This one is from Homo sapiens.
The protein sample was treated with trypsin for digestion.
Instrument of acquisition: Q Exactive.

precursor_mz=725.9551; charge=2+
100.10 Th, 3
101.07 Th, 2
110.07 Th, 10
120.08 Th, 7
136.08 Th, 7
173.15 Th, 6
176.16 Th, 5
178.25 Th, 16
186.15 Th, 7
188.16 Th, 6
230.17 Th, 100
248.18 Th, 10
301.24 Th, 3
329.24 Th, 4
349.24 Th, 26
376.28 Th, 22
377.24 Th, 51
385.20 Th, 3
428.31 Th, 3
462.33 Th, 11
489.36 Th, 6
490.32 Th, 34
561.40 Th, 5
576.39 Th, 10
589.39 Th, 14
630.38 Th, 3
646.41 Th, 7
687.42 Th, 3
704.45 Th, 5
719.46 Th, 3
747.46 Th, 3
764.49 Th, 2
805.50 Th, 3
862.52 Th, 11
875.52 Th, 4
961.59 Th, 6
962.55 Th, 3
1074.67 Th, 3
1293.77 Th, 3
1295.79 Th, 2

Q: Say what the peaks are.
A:
- 101.07: imm Q
- 120.08: imm F
- 230.17: tag ion
- 349.24: a1
- 376.28: y1
- 377.24: b1
- 462.33: a2
- 489.36: y2
- 490.32: b2
- 561.40: a3
- 576.39: y3
- 589.39: b3
- 646.41: b4
- 687.42: y4-NH3
- 704.45: y4
- 719.46: a5
- 747.46: b5
- 805.50: y5
- 862.52: y6
- 875.52: b6
- 961.59: y7
- 962.55: b7
- 1074.67: y8

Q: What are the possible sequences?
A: [+229.1629]-FLVGTQSLK[+229.1629]
Reliability: very strong, 99%

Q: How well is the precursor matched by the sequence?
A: Theory gives m/z 725.9553; the error is then -0.3 ppm.

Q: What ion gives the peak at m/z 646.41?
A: Ion b4 is the peak at m/z 646.41: the first 4 residues (FLVG), charge 1+.